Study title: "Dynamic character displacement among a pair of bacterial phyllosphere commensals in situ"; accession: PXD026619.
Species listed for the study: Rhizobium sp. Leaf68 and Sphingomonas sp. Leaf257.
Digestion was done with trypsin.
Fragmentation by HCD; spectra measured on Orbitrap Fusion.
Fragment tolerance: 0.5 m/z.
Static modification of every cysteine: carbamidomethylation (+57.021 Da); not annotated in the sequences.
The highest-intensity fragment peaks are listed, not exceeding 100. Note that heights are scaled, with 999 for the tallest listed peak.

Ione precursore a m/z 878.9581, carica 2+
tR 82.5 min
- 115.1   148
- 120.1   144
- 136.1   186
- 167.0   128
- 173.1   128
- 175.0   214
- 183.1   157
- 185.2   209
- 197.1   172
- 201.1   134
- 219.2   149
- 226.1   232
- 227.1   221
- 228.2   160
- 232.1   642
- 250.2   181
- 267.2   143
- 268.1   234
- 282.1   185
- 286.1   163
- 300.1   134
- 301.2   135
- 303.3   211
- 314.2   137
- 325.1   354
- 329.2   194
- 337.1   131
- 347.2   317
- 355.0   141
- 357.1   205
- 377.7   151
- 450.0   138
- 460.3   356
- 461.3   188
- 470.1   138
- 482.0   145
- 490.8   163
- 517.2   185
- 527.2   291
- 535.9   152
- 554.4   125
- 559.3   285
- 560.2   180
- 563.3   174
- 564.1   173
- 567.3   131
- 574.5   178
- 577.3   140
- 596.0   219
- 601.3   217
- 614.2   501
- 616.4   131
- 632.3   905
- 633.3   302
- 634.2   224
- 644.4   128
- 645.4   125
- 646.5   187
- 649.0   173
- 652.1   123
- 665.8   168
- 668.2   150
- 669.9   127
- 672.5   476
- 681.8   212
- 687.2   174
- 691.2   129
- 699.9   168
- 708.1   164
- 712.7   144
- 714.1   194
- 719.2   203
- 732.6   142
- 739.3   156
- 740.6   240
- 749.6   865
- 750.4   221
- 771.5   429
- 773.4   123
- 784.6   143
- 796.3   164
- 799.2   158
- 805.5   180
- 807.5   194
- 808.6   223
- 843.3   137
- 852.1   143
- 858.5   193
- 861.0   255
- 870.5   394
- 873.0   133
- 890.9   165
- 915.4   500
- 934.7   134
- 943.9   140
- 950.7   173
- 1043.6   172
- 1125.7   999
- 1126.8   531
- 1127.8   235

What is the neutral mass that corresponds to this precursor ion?
The calculation (m/z − 1.00728) × 2 returns 1755.902 Da.

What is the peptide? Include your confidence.
GSDPSTSPLGSVIVLDGR
Probability correct: 99%
Other candidates: none

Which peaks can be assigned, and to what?
- 175.0: y1
- 232.1: y2 or a3
- 329.2: a4 or y3-H2O
- 347.2: y3
- 357.1: b4
- 460.3: y4
- 517.2: a6
- 527.2: b6-H2O
- 559.3: y5
- 563.3: y11++
- 614.2: b7-H2O
- 632.3: b7
- 633.3: b7 isotope
- 672.5: y6
- 749.6: y15++
- 771.5: y7
- 858.5: y8
- 870.5: precursor-H2O++
- 915.4: y9
- 1125.7: y11
- 1126.8: y11 isotope

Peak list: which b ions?
b4 and b7.

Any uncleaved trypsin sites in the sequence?
Zero.

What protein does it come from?
Nucleoside deaminase (HKX05_03325, A0A7Y7UQG9, Sphingomonas sanguinis), residues 20 to 37 (not unique: other genes encoding it, 1).